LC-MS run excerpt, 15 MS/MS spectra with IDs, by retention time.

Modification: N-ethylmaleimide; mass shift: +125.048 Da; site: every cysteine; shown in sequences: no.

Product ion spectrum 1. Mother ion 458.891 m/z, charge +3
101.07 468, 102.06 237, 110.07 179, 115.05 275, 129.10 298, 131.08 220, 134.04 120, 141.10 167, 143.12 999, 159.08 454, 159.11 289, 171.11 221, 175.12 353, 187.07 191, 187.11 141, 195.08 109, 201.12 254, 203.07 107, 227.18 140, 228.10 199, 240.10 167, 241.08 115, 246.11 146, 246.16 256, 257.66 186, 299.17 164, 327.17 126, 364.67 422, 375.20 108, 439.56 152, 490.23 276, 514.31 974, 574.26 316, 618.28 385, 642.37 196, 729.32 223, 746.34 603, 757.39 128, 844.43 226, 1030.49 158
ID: TGSVGESDQPK[+114.0429]R, very strong
Interpreted peaks: 514.31 (y3), 101.07 (immonium Q), 159.08 (b2), 175.12 (y1), 102.06 (immonium E), 844.43 (y6), 131.08 (a2), 228.10 (b3-H2O), 642.37 (y4), 257.66 (y3 2+), 1030.49 (y8), 246.11 (b3), 757.39 (y5), 327.17 (b4-H2O)

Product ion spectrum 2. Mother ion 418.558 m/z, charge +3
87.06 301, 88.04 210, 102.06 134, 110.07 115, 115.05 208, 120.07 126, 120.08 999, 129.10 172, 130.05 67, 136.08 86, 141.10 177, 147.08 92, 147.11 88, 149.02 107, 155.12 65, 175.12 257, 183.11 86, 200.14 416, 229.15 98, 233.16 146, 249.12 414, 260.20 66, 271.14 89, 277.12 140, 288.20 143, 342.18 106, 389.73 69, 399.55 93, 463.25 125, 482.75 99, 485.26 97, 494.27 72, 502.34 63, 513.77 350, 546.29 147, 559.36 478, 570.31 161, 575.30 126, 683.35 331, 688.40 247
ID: NLTK[+114.0429]HEELR, very strong
Interpreted peaks: 200.14 (a2), 513.77 (y7 2+), 683.35 (y5), 87.06 (a1), 175.12 (y1), 570.31 (y8 2+), 546.29 (y4), 288.20 (y2), 102.06 (immonium E), 463.25 (y6 2+), 110.07 (immonium H), 342.18 (y5 2+)

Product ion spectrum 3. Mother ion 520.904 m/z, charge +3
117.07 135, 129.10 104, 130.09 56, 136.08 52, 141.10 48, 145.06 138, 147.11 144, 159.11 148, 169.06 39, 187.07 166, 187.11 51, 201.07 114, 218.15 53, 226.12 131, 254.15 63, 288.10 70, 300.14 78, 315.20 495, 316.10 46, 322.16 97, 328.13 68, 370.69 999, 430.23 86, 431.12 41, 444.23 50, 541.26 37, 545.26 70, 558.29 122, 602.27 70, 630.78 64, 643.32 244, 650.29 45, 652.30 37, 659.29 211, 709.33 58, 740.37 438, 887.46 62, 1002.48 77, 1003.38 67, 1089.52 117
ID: GSVCSDSK[+114.0429]QDPAK, very strong
Interpreted peaks: 315.20 (y3), 659.29 (y10 2+), 147.11 (y1), 145.06 (b2), 117.07 (a2), 226.12 (b3-H2O), 558.29 (y5), 1089.52 (y9), 129.10 (y1-H2O), 430.23 (y4), 1002.48 (y8), 545.26 (y9 2+), 887.46 (y7), 130.09 (y1-NH3), 218.15 (y2), 444.23 (y7 2+), 650.29 (y10-H2O 2+), 431.12 (internal CSD), 541.26 (y5-NH3)

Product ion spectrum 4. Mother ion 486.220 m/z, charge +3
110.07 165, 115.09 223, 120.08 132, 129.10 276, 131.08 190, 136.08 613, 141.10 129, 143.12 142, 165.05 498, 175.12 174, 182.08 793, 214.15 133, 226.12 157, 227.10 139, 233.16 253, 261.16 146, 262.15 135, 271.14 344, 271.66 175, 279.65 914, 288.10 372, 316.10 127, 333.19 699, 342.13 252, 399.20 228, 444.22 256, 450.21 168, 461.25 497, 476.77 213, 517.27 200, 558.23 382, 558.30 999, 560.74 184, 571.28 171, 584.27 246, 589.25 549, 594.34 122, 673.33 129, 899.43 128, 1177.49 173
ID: SCK[+114.0429]PEDPQASR, very strong
Interpreted peaks: 558.30 (y5), 279.65 (y5 2+), 333.19 (y3), 589.25 (b9-H2O 2+), 461.25 (y4), 558.23 (b3), 288.10 (a2), 271.14 (y5-NH3 2+), 444.22 (y4-NH3), 342.13 (internal PED), 584.27 (internal K[+114.0429]PED), 175.12 (y1), 1177.49 (b9-H2O), 571.28 (y9 2+), 450.21 (y8 2+), 226.12 (internal PQ), 227.10 (internal PE), 262.15 (y2), 673.33 (y6), 899.43 (y8), 316.10 (b2)

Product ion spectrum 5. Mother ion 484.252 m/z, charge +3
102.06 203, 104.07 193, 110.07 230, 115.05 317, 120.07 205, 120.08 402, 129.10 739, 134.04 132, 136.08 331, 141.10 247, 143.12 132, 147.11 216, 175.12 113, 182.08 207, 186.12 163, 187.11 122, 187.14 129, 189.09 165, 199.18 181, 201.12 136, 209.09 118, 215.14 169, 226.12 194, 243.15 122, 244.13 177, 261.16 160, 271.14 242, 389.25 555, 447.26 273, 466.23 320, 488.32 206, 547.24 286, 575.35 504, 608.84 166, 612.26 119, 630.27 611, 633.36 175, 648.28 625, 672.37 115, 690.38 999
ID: DKTSDTLDSVK[+114.0429]K, strong
Interpreted peaks: 690.38 (y5), 129.10 (y1-H2O), 648.28 (b6), 630.27 (b6-H2O), 389.25 (y2), 575.35 (y4), 547.24 (b5), 147.11 (y1), 488.32 (y3), 226.12 (b2-H2O), 244.13 (b2), 215.14 (internal TL), 189.09 (internal TS), 187.14 (internal TL-CO), 187.11 (internal SV), 672.37 (y5-H2O)

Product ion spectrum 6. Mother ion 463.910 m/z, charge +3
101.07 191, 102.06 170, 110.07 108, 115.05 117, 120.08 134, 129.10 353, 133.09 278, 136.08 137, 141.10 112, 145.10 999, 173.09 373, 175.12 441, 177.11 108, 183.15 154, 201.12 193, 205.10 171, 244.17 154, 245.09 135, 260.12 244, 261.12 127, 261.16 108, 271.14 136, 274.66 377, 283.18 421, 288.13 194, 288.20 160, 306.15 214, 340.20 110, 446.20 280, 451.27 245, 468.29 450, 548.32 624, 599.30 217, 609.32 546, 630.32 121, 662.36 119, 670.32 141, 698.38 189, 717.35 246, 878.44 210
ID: TAPK[+114.0429]SENPYLR, strong
Interpreted peaks: 145.10 (a2), 548.32 (y4), 609.32 (y9 2+), 175.12 (y1), 274.66 (y4 2+), 173.09 (b2), 451.27 (y3), 599.30 (b10-H2O 2+), 878.44 (y7), 102.06 (immonium E), 288.20 (y2), 670.32 (internal PK[+114.0429]SEN), 136.08 (immonium Y), 261.12 (internal PY), 662.36 (y5), 340.20 (internal PK[+114.0429])

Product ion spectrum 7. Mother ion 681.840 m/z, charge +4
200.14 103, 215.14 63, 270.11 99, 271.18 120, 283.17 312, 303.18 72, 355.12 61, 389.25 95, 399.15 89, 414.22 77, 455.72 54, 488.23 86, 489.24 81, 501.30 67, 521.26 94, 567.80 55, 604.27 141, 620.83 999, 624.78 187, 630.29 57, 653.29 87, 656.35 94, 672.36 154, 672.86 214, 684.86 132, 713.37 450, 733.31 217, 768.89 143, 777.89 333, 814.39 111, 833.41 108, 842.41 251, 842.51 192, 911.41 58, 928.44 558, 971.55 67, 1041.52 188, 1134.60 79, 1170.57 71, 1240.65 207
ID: KAAPTDETNIEEGGAPGDEPVKEK[+114.0429]K, strong; KAAPTDETNIEEGGAPGDEPVK[+114.0429]EKK, very weak
Too few site-determining ions to place the modification firmly.
Interpreted peaks under the best match: 620.83 (y10 2+), 928.44 (b9), 713.37 (y13 2+), 777.89 (y14 2+), 842.41 (y15 2+), 1240.65 (y10), 842.51 (y6), 1041.52 (b10), 768.89 (y14-H2O 2+), 684.86 (y12 2+), 271.18 (b3), 814.39 (b8), 833.41 (y15-H2O 2+), 200.14 (b2), 270.11 (internal PGD), 389.25 (y2), 521.26 (b10 2+), 656.35 (y11 2+), 399.15 (internal PGDE), 414.22 (y10 3+), 1170.57 (b11), 971.55 (y7), 911.41 (b9-NH3), 455.72 (b9-H2O 2+)

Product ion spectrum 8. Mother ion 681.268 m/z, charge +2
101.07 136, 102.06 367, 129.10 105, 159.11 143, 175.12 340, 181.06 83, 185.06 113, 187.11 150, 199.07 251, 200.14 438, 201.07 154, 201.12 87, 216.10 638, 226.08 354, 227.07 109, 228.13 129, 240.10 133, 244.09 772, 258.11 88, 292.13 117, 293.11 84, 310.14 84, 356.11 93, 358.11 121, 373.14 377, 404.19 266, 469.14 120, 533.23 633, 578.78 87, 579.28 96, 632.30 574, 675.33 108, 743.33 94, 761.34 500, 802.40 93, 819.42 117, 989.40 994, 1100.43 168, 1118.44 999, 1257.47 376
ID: NEECEVENDR, very strong
Interpreted peaks: 1118.44 (y8), 989.40 (y7), 244.09 (b2), 216.10 (a2), 533.23 (y4), 632.30 (y5), 761.34 (y6), 373.14 (b3), 102.06 (immonium E), 226.08 (b2-H2O), 175.12 (y1), 404.19 (y3), 1100.43 (y8-H2O), 358.11 (internal EC), 227.07 (b2-NH3), 743.33 (y6-H2O), 356.11 (b3-NH3)

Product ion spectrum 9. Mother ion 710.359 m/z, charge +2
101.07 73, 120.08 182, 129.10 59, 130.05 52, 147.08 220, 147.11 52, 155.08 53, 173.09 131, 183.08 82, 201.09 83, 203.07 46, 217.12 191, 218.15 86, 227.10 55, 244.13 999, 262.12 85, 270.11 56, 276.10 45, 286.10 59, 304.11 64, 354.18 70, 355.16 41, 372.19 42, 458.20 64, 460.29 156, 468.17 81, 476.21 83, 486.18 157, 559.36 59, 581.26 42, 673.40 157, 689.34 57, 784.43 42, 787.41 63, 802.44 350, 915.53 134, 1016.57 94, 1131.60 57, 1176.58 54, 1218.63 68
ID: FNQGK[+114.0429]VIM[+15.9949]QPQ, very strong
Interpreted peaks: 244.13 (y2), 147.08 (y1), 120.08 (immonium F), 262.12 (b2), 101.07 (immonium Q), 354.18 (y3-H2O), 689.34 (b5), 227.10 (y2-NH3), 1176.58 (b9), 130.05 (y1-NH3), 372.19 (y3), 355.16 (y3-NH3)

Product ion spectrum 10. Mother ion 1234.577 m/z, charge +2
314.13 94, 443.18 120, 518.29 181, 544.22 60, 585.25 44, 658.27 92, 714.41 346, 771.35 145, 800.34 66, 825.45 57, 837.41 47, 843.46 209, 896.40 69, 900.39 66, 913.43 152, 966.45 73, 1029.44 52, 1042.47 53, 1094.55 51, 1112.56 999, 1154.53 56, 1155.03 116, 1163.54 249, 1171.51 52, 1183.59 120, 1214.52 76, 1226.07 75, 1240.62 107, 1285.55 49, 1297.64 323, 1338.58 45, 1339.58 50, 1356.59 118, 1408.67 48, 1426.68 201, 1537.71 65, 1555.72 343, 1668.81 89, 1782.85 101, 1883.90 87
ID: AAPTDETNIEEGGAPGDEPVK[+114.0429]EK, very strong
Interpreted peaks: 1112.56 (y9), 714.41 (y5), 1555.72 (y14), 1297.64 (y12), 1163.54 (y21 2+), 843.46 (y6), 1426.68 (y13), 518.29 (y3), 913.43 (b9), 1183.59 (y10), 443.18 (internal PTDE), 1356.59 (b14), 1155.03 (y21-NH3 2+), 1240.62 (y11), 1782.85 (y16), 314.13 (internal PTD), 658.27 (internal PTDETN), 1668.81 (y15), 1883.90 (y17), 1226.07 (precursor-NH3 2+), 896.40 (b9-NH3), 800.34 (b8), 1537.71 (y14-H2O), 544.22 (internal PTDET), 825.45 (y6-H2O), 1154.53 (y21-H2O 2+), 1042.47 (b10), 1171.51 (b11), 1094.55 (y9-H2O), 1339.58 (b14-NH3), 1285.55 (b13), 1408.67 (y13-H2O), 1338.58 (b14-H2O), 585.25 (b6)

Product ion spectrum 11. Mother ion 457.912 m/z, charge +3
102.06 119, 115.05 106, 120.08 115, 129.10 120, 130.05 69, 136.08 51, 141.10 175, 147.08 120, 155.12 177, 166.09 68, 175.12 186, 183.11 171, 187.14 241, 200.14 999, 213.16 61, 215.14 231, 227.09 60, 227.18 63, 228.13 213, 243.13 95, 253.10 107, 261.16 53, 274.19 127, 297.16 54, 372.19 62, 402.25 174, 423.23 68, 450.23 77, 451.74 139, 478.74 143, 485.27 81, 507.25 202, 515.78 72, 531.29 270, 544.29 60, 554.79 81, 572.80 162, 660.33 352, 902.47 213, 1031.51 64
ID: NILEK[+114.0429]EEQVR, very strong
Interpreted peaks: 200.14 (a2), 660.33 (y5), 531.29 (y4), 215.14 (internal LE-CO), 228.13 (b2), 902.47 (y6), 507.25 (y7-H2O 2+), 175.12 (y1), 402.25 (y3), 572.80 (y8 2+), 451.74 (y6 2+), 274.19 (y2), 102.06 (immonium E), 243.13 (internal LE), 485.27 (internal LEK[+114.0429]), 1031.51 (y7), 227.18 (internal IL), 372.19 (internal EK[+114.0429])

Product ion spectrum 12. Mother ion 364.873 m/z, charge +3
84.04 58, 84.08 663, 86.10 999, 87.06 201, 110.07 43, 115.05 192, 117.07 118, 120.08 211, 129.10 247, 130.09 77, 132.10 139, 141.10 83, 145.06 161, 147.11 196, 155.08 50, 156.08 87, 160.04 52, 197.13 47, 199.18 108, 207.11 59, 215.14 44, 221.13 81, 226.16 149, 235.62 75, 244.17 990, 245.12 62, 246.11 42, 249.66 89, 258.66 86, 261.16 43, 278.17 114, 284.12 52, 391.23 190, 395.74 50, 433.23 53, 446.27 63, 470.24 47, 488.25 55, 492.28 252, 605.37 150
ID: SGTK[+114.0429]ITFPK, very strong
Interpreted peaks: 86.10 (immonium L/I), 244.17 (y2), 84.08 (immonium K-NH3), 492.28 (y4), 129.10 (y1-H2O), 120.08 (immonium F), 147.11 (y1), 391.23 (y3), 145.06 (b2), 605.37 (y5), 226.16 (y2-H2O), 117.07 (a2), 130.09 (y1-NH3), 235.62 (b4-H2O 2+), 488.25 (b4), 470.24 (b4-H2O), 197.13 (internal IT-H2O), 215.14 (internal IT), 246.11 (b3)

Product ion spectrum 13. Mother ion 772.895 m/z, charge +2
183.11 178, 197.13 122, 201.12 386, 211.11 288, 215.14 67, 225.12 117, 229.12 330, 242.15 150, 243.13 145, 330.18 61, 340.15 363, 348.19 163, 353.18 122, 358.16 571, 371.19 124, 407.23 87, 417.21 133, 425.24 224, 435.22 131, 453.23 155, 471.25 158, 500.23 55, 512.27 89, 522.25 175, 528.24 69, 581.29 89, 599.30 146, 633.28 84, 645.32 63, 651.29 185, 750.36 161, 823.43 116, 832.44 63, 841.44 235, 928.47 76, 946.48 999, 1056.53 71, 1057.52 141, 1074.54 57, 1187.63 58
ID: EVELQPVVESSK[+114.0429]S, very strong
Interpreted peaks: 946.48 (y8), 358.16 (b3), 201.12 (a2), 340.15 (b3-H2O), 229.12 (b2), 211.11 (b2-H2O), 425.24 (internal PVVE), 651.29 (y5), 522.25 (y4), 348.19 (y2), 750.36 (y6), 471.25 (b4), 453.23 (b4-H2O), 242.15 (internal LQ), 599.30 (b5), 243.13 (internal EL), 1057.52 (y9-NH3), 417.21 (y3-H2O), 435.22 (y3), 371.19 (internal ELQ), 197.13 (internal PV), 353.18 (internal ELQ-H2O), 225.12 (internal EL-H2O), 512.27 (internal PVVES), 581.29 (b5-H2O), 633.28 (y5-H2O), 928.47 (y8-H2O), 1056.53 (y9-H2O), 215.14 (internal EL-CO), 330.18 (y2-H2O), 1187.63 (y10), 1074.54 (y9)

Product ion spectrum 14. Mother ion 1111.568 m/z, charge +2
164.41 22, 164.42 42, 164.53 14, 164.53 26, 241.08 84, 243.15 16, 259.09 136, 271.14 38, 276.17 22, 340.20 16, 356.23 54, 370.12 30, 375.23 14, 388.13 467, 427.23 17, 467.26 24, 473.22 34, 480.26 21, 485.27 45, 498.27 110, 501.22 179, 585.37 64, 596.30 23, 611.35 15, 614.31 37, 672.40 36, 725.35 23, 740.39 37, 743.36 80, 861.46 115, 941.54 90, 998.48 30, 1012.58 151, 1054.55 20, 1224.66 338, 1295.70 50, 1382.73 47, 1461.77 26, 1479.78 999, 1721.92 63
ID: [+42.0106]-SEEIK[+114.0429]PSAPDAPTASPIVTR, very strong
Interpreted peaks: 1479.78 (y15), 388.13 (b3), 1224.66 (y12), 501.22 (b4), 1012.58 (y10), 259.09 (b2), 861.46 (y16 2+), 498.27 (internal K[+114.0429]PSA), 941.54 (y9), 241.08 (b2-H2O), 743.36 (b5), 585.37 (y5), 1721.92 (y16), 356.23 (internal IK[+114.0429]), 1295.70 (y13), 1382.73 (y14), 485.27 (internal EIK[+114.0429]), 740.39 (y15 2+), 614.31 (internal EEIK[+114.0429]), 672.40 (y6), 473.22 (a4), 370.12 (b3-H2O), 998.48 (b8), 1461.77 (y15-H2O), 467.26 (internal EIK[+114.0429]-H2O), 725.35 (b5-H2O), 276.17 (y2), 427.23 (internal K[+114.0429]PS), 340.20 (internal K[+114.0429]P), 375.23 (y3)

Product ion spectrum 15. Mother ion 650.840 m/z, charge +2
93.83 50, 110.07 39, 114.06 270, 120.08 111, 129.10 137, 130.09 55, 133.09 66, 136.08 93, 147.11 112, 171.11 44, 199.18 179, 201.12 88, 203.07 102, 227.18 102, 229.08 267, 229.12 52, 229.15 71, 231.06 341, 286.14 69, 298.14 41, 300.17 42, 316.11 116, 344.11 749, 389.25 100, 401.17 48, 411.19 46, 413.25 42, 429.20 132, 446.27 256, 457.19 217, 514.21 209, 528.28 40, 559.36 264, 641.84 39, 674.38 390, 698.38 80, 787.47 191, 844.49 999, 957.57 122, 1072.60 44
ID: [+42.0106]-ADDLGLDLGK[+114.0429]K, very strong
Interpreted peaks: 844.49 (y7), 344.11 (b3), 674.38 (y5), 231.06 (internal DD), 114.06 (b1), 229.08 (b2), 559.36 (y4), 446.27 (y3), 457.19 (b4), 514.21 (b5), 787.47 (y6), 129.10 (y1-H2O), 429.20 (a4), 957.57 (y8), 316.11 (a3), 147.11 (y1), 203.07 (internal DD-CO), 389.25 (y2), 201.12 (internal DL-CO), 286.14 (internal DLG), 130.09 (y1-NH3), 229.12 (internal DL), 401.17 (internal DDLG), 1072.60 (y9), 171.11 (internal LG), 413.25 (internal LGK[+114.0429]), 300.17 (internal GK[+114.0429]), 528.28 (internal DLGK[+114.0429]), 641.84 (precursor-H2O 2+)

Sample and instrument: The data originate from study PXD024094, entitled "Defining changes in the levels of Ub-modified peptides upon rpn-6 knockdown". The sample analysed here came from Caenorhabditis elegans. Recorded for this sample: material: whole worms; genotype: wild type; time: day 5 of adulthood; extract: diGly (K-ε-GG) peptide enrichment; treatment: rpn-6 RNAi. Protease used: trypsin. Instrument used: Q Exactive HF. Fragmentation used: HCD.